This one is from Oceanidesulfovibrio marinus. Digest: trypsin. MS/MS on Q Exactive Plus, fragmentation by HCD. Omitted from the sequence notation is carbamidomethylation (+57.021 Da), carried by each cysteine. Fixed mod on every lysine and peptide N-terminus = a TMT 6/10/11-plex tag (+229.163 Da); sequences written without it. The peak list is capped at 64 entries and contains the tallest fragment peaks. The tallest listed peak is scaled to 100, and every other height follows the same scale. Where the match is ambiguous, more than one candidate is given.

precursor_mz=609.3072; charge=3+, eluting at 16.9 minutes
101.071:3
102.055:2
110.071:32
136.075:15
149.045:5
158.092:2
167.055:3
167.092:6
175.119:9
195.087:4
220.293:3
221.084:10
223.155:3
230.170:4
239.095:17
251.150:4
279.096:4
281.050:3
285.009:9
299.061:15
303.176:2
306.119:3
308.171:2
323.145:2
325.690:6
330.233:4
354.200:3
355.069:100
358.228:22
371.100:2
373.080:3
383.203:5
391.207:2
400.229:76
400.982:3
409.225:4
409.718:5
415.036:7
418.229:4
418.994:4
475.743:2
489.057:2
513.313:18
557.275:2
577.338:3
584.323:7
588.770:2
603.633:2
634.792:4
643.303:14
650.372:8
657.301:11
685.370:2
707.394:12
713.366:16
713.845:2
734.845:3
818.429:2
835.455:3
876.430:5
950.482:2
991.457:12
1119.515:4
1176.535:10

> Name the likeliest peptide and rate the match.
QPEEYDQGHIPGAR
Confidence: 99%

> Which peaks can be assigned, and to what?
400.229 is y4; 110.071 is H immonium; 358.228 is b1; 513.313 is y5; 713.366 is b4; 136.075 is Y immonium; 991.457 is b6; 707.394 is y7; 657.301 is b9 2+; 1176.535 is b8; 175.119 is y1; 650.372 is y6; 584.323 is b3; 325.690 is y6 2+; 167.092 is GH-CO internal; 383.203 is y4-NH3; 409.718 is y8-NH3 2+; 876.430 is b5; 1119.515 is b7; 230.170 is intact tag; 330.233 is a1; 195.087 is GH internal; 418.229 is y8 2+; 279.096 is YD internal; 251.150 is HI internal; 101.071 is Q immonium; 354.200 is y7 2+; 835.455 is y8; 223.155 is HI-CO internal; 734.845 is y13 2+; 950.482 is y9; 308.171 is GHI internal; 603.633 is parent-NH3 3+; 475.743 is y9 2+; 102.055 is E immonium; 158.092 is y1-NH3; 303.176 is y3; 818.429 is y8-NH3; 323.145 is QGH internal; 713.845 is b10 2+; 685.370 is a4; 557.275 is y10 2+